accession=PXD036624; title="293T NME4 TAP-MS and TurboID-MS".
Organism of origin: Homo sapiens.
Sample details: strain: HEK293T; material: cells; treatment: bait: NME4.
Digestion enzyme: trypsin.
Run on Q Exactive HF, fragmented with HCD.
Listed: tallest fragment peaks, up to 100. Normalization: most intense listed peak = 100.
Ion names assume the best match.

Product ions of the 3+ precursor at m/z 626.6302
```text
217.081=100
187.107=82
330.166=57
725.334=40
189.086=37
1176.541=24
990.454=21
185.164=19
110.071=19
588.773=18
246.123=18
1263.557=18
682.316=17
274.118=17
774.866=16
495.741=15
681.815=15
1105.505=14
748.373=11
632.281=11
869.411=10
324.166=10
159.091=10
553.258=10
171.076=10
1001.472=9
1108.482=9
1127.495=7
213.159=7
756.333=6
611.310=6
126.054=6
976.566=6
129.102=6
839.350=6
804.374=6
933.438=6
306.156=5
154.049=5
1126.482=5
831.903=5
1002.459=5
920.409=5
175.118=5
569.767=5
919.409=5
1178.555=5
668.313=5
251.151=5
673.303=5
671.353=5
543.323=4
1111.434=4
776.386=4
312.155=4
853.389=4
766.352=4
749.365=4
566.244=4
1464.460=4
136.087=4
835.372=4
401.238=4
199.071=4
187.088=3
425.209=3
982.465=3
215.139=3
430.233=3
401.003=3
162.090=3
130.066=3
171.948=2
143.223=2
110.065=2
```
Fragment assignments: y2 (187.107) | y3 (324.166) | y6 (611.310) | y6++ (306.156) | y7 (748.373) | y9 (933.438) | y10++ (495.741) | y11 (1105.505) | y11++ (553.258) | y12 (1176.541) | y12++ (588.773) | y13++ (681.815) | y14++ (725.334) | y15++ (774.866) | b2 (217.081) | b3 (330.166) | b10 (1002.459) | y13-NH3++ (673.303) | y15-NH3++ (766.352) | b2-H2O (199.071) | b3-H2O (312.155) | a2 (189.086) | LV-CO internal (185.164) | LV internal (213.159) | SW-CO internal (246.123) | IH internal (251.151) | SW internal (274.118) | immonium H (110.071) | immonium W (159.091) | y13++ 13C (682.316)
Peptide call: SELVSWADGGQHSSIHPA
Confidence: 0.99
Alternative assignments: n/a
PTMs: none | Elemental formula: C81H120N24O28 | Calculated monoisotopic mass: 1876.8704 Da | Precursor error: -0.9 ppm | Matched intensity: 70% | Bond coverage: 13 of 17 | Protein match: Nucleoside diphosphate kinase, mitochondrial (NME4, O00746) | Order not shown by the fragments: S1-E2, S13-I15, P17-A18